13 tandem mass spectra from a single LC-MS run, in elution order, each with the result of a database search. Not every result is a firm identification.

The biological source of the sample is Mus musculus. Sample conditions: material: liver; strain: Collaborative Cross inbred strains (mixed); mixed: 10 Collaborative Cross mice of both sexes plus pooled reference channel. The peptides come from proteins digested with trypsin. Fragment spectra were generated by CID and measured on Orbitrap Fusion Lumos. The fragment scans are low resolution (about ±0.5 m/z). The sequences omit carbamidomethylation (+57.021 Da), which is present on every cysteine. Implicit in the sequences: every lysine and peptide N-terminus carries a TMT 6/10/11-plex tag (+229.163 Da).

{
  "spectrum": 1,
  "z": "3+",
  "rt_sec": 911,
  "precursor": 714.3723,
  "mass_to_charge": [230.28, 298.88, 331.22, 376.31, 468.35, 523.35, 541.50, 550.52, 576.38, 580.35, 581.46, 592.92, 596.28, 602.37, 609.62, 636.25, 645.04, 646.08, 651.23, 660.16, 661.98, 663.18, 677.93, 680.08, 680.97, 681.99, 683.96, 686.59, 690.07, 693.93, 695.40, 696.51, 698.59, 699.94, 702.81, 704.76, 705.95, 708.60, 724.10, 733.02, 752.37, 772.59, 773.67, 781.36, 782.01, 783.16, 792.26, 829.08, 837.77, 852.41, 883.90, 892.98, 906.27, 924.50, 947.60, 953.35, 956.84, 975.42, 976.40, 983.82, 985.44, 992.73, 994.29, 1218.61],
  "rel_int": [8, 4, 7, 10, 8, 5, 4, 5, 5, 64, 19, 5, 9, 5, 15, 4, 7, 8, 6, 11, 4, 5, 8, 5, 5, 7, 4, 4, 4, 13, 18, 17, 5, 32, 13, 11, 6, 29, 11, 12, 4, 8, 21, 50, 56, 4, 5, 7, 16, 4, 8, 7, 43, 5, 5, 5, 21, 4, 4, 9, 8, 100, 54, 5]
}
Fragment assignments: y1 (376.31), y2 (523.35), y3 (580.35), y10 2+ (609.62), y11 2+ (645.04), y13 2+ (724.10), y14 2+ (773.67), y15 2+ (837.77), y16 2+ (906.27), b1 (331.22), b2 (468.35), b3 (596.28), b4 (695.40), b7 (924.50), b14 2+ (781.36), parent-H2O 3+ (708.60), y3 iso1 (581.46)
Best match: THQVSAAPTSSAGDGFK + a sodium ion in place of a proton (+21.982 Da) (site open), probability 0.90
Protein: Sterol carrier protein 2 (Scp2, P32020)

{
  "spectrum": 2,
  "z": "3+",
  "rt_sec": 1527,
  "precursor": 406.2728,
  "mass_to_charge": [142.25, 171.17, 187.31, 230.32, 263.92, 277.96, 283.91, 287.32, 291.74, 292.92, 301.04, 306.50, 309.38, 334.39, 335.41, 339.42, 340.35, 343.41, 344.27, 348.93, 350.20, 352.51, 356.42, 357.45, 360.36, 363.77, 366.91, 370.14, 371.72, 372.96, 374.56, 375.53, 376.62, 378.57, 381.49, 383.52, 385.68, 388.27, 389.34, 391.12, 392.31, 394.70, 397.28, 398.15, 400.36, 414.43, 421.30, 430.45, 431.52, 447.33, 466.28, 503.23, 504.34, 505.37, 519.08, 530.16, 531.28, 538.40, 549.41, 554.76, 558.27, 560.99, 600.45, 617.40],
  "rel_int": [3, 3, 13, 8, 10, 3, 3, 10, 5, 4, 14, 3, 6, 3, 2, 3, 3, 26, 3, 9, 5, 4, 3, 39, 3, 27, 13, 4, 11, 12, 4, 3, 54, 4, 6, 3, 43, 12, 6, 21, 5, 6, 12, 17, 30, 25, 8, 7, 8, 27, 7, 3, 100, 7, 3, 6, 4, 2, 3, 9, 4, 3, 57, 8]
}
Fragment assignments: y2 (447.33), y3 (504.34), y4 (617.40), b2 (414.43), b4 (600.45), b5 2+ (357.45), b6 2+ (385.68), b4 2+ or b1 (301.04), y1 or b6-H2O 2+ (376.62), parent-H2O 3+ (400.36), y3 iso1 (505.37)
Best match: ALVSLGAK, probability 0.85; AIVSLGAK, probability 0.05
Matched intensity: 52%
Bond coverage: 4 of 7
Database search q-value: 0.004

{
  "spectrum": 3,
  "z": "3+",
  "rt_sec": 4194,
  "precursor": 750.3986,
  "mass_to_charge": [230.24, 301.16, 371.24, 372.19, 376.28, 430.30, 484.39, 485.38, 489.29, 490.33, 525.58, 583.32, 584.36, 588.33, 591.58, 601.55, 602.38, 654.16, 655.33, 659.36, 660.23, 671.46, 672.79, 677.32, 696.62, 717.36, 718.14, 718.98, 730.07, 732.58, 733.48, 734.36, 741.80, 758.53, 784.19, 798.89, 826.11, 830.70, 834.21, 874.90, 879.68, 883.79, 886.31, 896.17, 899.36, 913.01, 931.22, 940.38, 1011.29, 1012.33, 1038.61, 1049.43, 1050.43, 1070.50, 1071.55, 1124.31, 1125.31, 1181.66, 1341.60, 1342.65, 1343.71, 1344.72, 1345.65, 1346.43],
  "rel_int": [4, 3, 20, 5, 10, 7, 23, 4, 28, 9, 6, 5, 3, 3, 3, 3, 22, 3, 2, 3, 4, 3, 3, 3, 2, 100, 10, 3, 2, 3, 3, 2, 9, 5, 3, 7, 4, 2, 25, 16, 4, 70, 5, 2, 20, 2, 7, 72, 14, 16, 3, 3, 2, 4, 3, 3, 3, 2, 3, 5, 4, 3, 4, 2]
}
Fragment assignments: y3 (371.24), y4 (484.39), y5 (583.32), y16 2+ (896.17), b4 (659.36), b5 (758.53), b13 2+ (834.21), b14 2+ (883.79), b15 2+ (940.38), b14-H2O 2+ or b14-NH3 2+ (874.90), y3 iso1 (372.19), y4 iso1 (485.38)
Best match: TQVTVQYMQDN[Deamidated]GAVIPVR, probability 0.65; TQVTVQ[Deamidated]YMQDNGAVIPVR, probability 0.15; TQVTVQYMQ[Deamidated]DNGAVIPVR, probability 0.05
Protein: S-adenosylmethionine synthase isoform type-1 (Mat1a, Q91X83)

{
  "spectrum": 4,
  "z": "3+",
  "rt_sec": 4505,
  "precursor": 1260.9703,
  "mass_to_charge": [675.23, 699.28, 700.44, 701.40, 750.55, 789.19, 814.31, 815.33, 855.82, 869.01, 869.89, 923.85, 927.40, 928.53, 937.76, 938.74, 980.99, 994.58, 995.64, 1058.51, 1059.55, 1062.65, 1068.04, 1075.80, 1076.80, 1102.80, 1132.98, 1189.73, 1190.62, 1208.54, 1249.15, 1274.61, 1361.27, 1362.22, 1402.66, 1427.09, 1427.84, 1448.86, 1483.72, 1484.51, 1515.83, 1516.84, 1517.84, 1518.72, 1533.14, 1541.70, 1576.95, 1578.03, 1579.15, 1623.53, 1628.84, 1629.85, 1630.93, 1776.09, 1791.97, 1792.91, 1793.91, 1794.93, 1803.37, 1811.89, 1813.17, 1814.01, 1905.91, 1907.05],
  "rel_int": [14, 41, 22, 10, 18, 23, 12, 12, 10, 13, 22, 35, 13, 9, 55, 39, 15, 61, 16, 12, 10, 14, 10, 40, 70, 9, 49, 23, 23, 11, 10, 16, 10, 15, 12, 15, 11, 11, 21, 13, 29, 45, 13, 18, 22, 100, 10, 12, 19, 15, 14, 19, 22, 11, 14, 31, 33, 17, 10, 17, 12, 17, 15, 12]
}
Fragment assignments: y3 (699.28), y4 (814.31), y5 (927.40), y6 (1058.51), y10 (1515.83), y11 (1628.84), y12 (1791.97), b2 (750.55), b8 (1448.86), b9 (1578.03), b12 2+ (994.58), b13 2+ (1075.80), b14 2+ (1132.98), b15 2+ (1189.73), b18 2+ (1361.27), b19 2+ (1427.09), b20 2+ (1483.72), y3 iso1 (700.44), y5 iso1 (928.53), y6 iso1 (1059.55)
Best match: YKPVCN[Deamidated]QVECHLYLNQSQMLDYCK at M+2, probability 0.45; YKPVCNQ[Deamidated]VECHLYLNQSQMLDYCK at M+2, probability 0.20; YKPVCNQVECHLYLNQSQMLDYCK at M+3, probability 0.10; YKPVCNQVECHLYLN[Deamidated]QSQMLDYCK at M+2, probability 0.05
Protein: 3-alpha-hydroxysteroid dehydrogenase type 1 (Akr1c14, Q91WT7)

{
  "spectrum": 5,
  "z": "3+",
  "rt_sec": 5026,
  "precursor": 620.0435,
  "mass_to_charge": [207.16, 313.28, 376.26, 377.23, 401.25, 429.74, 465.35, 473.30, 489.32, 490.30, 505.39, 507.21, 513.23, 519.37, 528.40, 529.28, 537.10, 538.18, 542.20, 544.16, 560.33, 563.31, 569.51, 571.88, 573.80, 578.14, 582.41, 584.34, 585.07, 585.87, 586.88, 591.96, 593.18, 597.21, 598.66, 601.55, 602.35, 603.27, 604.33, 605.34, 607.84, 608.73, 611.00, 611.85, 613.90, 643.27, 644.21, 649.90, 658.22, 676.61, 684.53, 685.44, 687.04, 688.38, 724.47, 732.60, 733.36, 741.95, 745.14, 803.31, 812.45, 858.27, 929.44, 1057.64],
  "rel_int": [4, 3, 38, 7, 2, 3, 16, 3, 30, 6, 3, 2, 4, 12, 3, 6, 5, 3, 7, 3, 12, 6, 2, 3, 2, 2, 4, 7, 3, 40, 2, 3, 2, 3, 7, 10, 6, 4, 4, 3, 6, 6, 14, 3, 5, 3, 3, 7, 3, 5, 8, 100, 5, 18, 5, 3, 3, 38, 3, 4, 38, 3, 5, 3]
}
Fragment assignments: y1 (376.26), y2 (489.32), y3 (560.33), y4 (688.38), b5 (658.22), b7 2+ (429.74), b8 (929.44), b9 (1057.64), b9 2+ (529.28), b10 2+ (585.87), b11 2+ (649.90), b12 2+ (685.44), b13 2+ (741.95), b8 2+ or y6 2+ (465.35), y1 iso1 (377.23), y2 iso1 (490.30)
Best match: GGSNISLAQLQALK, probability 0.99
Matched intensity: 58%
Bond coverage: 8 of 13
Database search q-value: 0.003
Protein: L-serine dehydratase/L-threonine deaminase (Sds, Q8VBT2)

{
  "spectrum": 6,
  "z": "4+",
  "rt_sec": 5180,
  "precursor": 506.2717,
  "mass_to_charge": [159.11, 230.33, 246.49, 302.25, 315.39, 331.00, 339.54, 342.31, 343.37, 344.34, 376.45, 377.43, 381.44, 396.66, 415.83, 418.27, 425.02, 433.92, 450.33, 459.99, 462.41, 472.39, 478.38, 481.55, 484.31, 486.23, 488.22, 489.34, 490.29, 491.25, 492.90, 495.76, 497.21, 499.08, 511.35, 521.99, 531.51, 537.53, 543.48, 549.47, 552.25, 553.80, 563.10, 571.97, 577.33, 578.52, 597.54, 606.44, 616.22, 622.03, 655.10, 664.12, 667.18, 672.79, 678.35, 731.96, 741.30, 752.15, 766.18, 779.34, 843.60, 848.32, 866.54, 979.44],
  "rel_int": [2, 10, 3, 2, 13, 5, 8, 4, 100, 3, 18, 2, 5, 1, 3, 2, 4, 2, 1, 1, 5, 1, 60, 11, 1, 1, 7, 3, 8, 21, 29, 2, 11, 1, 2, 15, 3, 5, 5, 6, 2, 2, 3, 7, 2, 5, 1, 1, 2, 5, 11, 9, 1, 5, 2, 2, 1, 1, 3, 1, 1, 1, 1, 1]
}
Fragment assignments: y1 (376.45), y2 (491.25), y2 2+ (246.49), y6 2+ (521.99), y7 2+ (578.52), y8 2+ (622.03), b1 (343.37), b7 2+ (490.29), b8 2+ (571.97), b11 2+ (766.18), b6-H2O 2+ (425.02), b7-H2O 2+ (481.55), b8-H2O 2+ (563.10), a1 (315.39), a2 (478.38), a3 (549.47), b10-H2O 2+ or y9-NH3 2+ (664.12), y1 iso1 (377.43)
Best match: LYATTSLYSDWDK at M+1, probability 0.99
Matched intensity: 65%
Bond coverage: 7 of 12
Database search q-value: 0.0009
Protein: Selenium-binding protein 2 (Selenbp2, Q63836)

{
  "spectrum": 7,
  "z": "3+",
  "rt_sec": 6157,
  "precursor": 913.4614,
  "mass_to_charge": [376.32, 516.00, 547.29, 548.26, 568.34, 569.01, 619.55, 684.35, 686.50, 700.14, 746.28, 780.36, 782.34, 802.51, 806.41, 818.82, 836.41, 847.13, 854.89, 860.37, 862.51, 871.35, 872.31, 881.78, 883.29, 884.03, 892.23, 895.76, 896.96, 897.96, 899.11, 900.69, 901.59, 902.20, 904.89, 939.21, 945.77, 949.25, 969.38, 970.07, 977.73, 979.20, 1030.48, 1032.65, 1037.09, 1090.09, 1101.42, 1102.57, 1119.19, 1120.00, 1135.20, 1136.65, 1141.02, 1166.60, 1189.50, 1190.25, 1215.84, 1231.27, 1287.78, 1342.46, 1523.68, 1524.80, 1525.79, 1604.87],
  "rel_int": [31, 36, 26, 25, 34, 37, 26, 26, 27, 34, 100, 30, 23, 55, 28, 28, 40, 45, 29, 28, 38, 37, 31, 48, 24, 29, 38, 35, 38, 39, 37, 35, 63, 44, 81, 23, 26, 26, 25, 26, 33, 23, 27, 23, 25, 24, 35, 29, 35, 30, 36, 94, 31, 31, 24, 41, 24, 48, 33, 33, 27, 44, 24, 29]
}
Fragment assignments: y4 (547.29), y5 (684.35), y9 (1189.50), y12 (1523.68), y13 2+ (818.82), y14 2+ (854.89), b7 (860.37), b9 (1030.48), b10 (1101.42), b10 iso1 (1102.57)
Best match: AAVGTACGLALGNYNDLYHWSVR at M+1, probability 0.65

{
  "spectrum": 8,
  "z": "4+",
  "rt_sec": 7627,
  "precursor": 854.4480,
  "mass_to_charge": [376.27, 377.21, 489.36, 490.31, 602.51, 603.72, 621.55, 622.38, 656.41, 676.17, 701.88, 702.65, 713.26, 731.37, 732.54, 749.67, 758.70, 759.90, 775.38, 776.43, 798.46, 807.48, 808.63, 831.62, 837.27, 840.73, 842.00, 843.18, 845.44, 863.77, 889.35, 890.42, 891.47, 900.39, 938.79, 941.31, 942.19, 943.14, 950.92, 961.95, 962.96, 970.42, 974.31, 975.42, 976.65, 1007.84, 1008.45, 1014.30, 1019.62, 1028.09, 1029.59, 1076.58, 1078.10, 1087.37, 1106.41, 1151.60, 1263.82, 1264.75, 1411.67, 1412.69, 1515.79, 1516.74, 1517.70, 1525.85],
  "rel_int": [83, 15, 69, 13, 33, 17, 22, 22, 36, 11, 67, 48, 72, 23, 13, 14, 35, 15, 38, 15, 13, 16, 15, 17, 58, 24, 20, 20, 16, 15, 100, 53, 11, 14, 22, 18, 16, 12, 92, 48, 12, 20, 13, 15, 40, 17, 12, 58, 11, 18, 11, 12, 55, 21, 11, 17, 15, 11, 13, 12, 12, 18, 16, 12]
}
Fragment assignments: y1 (376.27), y2 (489.36), y3 (602.51), y4 (731.37), y13 2+ (845.44), y15 2+ (950.92), y17 2+ (1087.37), y18 2+ (1151.60), y20 2+ (1263.82), b5 (676.17), b6 (775.38), b7 (889.35), b11 2+ (701.88), b12 (1515.79), b14 2+ (863.77), b16 2+ (970.42), b17 2+ (1028.09), y1 iso1 (377.21), y2 iso1 (490.31), y4 iso1 (732.54), b6 iso1 (776.43), b7 iso1 (890.42)
Best match: TACGGVNPQQCLPITLDVGTENEELLK, probability 0.90
Matched intensity: 44%
Bond coverage: 14 of 26
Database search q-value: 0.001
Protein: NADP-dependent malic enzyme (Me1, P06801)

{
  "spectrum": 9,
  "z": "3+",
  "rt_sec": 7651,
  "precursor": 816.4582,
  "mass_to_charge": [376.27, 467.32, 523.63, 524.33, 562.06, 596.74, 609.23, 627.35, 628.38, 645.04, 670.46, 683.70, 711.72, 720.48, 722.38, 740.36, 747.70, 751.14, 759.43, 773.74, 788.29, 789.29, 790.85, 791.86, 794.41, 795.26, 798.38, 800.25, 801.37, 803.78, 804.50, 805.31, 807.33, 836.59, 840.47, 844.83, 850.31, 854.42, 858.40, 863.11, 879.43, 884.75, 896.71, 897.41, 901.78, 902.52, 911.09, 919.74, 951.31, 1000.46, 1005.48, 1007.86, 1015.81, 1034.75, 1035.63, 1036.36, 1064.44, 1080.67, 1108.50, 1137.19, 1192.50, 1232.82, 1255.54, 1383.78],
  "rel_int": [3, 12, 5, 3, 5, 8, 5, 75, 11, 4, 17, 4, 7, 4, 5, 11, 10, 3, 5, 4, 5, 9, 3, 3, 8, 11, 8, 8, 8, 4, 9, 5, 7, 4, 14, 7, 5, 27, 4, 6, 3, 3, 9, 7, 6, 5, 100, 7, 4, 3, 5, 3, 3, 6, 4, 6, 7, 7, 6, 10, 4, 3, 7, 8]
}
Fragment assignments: y5 (627.35), y6 (740.36), y10 (1108.50), y11 (1255.54), y12 (1383.78), b5 (850.31), b7 (1064.44), b8 (1192.50), b9 2+ (670.46), b14 2+ (911.09), b17 2+ (1080.67), b18 2+ (1137.19), b6-H2O 2+ (467.32), b12-NH3 2+ or b12-H2O 2+ (789.29), b13 2+ or y15-H2O 2+ (854.42)
Best match: HEIIQTLQM[Oxidation]T[Dehydrated]DGLIPLEIR, probability 0.50; HEIIQTLQM[Oxidation]TD[Dehydrated]GLIPLEIR, probability 0.40

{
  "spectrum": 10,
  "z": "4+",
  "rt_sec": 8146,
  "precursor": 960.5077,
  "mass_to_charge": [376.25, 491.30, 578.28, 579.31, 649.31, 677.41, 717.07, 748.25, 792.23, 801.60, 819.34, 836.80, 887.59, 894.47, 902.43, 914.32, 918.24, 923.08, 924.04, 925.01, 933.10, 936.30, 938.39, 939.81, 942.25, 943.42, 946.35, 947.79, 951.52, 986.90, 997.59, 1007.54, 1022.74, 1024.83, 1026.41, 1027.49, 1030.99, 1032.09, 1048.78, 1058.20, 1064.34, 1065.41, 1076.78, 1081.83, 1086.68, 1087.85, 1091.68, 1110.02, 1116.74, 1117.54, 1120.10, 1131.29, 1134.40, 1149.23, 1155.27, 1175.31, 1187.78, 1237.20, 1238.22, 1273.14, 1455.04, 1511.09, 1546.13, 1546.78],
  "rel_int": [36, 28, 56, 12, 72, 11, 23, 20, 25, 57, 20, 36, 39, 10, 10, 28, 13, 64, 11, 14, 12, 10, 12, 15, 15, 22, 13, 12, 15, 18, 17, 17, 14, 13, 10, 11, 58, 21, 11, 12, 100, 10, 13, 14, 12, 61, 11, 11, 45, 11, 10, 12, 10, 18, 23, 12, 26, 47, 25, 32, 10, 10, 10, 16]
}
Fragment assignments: y1 (376.25), y2 (491.30), y4 (649.31), y5 (748.25), y6 (819.34), y17 2+ (997.59), b4 (677.41), b13 2+ (801.60), b14 2+ (836.80), b16 2+ (923.08), b18 2+ (986.90), b20 2+ (1131.29), b21 2+ (1187.78), b22 2+ (1237.20), b23 2+ (1273.14), y20-H2O 2+ (1110.02), b19-H2O 2+ (1058.20), y3 or b3 (578.28), b15 2+ or b6 (887.59)
Best match: NHPVPILAM[Oxidation]VNGLATAAGCQLVASCDIAVASDK at M+1, probability 0.95
Matched intensity: 42%
Bond coverage: 14 of 32
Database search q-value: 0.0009
Protein: Enoyl-CoA hydratase domain-containing protein 3, mitochondrial (Echdc3, Q9D7J9)

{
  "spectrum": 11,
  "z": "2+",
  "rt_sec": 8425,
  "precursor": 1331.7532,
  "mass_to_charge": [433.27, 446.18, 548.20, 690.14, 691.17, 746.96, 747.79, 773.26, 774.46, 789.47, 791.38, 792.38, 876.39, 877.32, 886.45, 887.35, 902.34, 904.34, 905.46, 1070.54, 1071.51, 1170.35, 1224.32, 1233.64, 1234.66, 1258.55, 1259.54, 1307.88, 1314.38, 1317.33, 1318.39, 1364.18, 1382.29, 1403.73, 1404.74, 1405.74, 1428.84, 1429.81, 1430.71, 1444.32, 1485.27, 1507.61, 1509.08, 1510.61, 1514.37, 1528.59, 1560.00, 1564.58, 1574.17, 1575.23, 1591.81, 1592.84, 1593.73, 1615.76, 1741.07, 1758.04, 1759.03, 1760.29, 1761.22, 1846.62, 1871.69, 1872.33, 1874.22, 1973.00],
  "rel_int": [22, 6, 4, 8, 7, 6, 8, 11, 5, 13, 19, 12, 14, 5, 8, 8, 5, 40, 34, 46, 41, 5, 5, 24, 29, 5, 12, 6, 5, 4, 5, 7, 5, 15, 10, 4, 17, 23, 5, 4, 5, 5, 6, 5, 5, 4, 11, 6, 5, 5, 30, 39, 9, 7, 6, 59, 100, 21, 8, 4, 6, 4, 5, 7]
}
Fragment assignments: y2 (433.27), y3 (548.20), y5 (789.47), y6 (902.34), y8 (1070.54), y9 (1233.64), y11 (1403.73), y15 (1758.04), b2 (446.18), b5 (791.38), b6 (904.34), b10 (1258.55), b12 (1428.84), b13 (1591.81), y15-NH3 (1741.07), b5-H2O (773.26), b6-H2O (886.45), a6 (876.39), b5-H2O iso1 (774.46), b5 iso1 (792.38), y11 iso1 (1404.74)
Best match: ESPFTLPSGLAVYPAILQDGK at M+1, probability 0.99
Matched intensity: 42%
Bond coverage: 10 of 20
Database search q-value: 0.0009
Protein: Protein-associating with the carboxyl-terminal domain of ezrin (Scyl3, Q9DBQ7)

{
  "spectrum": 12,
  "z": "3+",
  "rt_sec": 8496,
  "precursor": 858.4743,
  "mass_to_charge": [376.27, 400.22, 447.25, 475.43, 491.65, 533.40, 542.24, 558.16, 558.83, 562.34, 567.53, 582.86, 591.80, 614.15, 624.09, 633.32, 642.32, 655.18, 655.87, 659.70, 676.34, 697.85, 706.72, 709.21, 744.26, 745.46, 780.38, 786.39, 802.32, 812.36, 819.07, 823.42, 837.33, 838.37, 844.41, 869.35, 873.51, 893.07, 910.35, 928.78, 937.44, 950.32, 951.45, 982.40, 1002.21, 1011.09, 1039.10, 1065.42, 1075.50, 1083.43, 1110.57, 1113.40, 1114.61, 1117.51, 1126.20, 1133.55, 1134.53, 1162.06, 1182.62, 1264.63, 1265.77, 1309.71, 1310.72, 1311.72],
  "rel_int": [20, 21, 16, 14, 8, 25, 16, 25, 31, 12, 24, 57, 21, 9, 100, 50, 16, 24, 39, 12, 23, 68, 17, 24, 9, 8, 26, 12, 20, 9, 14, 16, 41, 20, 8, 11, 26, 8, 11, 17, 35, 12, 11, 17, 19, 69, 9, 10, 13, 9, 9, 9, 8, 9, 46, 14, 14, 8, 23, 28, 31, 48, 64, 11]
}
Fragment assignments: y8 (837.33), y9 (950.32), y12 (1309.71), b5 (786.39), b9 (1264.63), b12 2+ (812.36), b8-H2O (1133.55), y8 iso1 (838.37)
Best match: TEVLNYTTIPVYLPEITIGAH, probability 0.85
Matched intensity: 13%
Bond coverage: 4 of 20
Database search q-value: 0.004
Protein: NADH dehydrogenase [ubiquinone] 1 alpha subcomplex subunit 10, mitochondrial (Ndufa10, Q99LC3)

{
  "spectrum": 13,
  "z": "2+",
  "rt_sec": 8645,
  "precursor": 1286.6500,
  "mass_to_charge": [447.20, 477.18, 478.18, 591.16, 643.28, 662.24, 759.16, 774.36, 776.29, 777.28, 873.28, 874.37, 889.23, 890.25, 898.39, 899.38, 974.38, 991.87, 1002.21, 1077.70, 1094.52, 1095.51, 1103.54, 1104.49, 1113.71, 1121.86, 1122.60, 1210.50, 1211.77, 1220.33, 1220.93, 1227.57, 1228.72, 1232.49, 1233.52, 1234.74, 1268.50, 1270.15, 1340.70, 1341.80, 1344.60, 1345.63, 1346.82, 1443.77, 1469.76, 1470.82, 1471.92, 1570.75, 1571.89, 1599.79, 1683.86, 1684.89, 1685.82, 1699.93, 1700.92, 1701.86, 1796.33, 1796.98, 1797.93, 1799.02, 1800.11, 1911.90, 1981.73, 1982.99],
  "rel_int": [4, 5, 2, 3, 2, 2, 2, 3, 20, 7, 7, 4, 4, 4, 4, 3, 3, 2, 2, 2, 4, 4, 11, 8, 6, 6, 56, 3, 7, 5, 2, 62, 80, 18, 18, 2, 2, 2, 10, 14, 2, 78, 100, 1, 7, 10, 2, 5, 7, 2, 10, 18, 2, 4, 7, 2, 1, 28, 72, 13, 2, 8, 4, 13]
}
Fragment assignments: y4 (477.18), y5 (591.16), y6 (662.24), y7 (776.29), y11 (1227.57), y12 (1340.70), y13 (1469.76), y15 (1699.93), b4 (774.36), b5 (873.28), b6 (974.38), b7 (1103.54), b8 (1232.49), b9 (1345.63), b11 (1570.75), b12 (1683.86), b13 (1796.98), y11-NH3 (1210.50), y4 iso1 (478.18), y7 iso1 (777.28), b5 iso1 (874.37), b7 iso1 (1104.49), b8 iso1 (1233.52)
Best match: MYSYVTEELPQLINANFPVD, probability 0.99
Matched intensity: 39%
Bond coverage: 12 of 19
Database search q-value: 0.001
Protein: S-formylglutathione hydrolase (Esd, Q9R0P3)